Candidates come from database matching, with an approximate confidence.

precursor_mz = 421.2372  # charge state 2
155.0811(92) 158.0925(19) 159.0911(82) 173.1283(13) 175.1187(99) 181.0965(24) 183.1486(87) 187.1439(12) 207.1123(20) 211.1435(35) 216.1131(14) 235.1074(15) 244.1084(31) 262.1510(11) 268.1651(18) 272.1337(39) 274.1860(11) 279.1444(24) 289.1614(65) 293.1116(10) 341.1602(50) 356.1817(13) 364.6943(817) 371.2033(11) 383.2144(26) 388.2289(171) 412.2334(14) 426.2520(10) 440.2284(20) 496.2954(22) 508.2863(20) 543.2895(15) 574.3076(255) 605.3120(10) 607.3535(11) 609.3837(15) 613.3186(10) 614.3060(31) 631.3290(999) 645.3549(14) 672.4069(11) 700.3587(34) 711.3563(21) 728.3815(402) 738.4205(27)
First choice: LPGWVNR [98%]
PTMs: none
Elemental formula: C39H60N12O9
Neutral mass: 840.460 Da
Stretches of unproven order: none
Interpreted peaks: {"631.3290": "y5", "364.6943": "y6 2+", "728.3815": "y6", "574.3076": "y4", "388.2289": "y3", "175.1187": "y1", "155.0811": "int(PG)", "183.1486": "a2", "159.0911": "imm W", "289.1614": "y2", "341.1602": "int(PGW)", "272.1337": "y2-NH3", "211.1435": "b2", "244.1084": "int(GW)", "614.3060": "y5-NH3", "279.1444": "y4-NH3 2+", "711.3563": "y6-NH3", "440.2284": "int(PGWV)", "158.0925": "y1-NH3", "268.1651": "b3", "412.2334": "precursor-H2O 2+", "216.1131": "int(GW-CO)", "356.1817": "y6-NH3 2+", "371.2033": "y3-NH3"}
Another precursor seems to contribute: YQAYELIHAR/3 at m/z 421.89, with y3 383.2144, y4 496.2954, y5 609.3837, y6 738.4205

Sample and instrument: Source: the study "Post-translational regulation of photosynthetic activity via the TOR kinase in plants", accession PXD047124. The sample derives from Nicotiana benthamiana. The digest was prepared with trypsin. The spectra come from Q Exactive, and fragmentation was by HCD.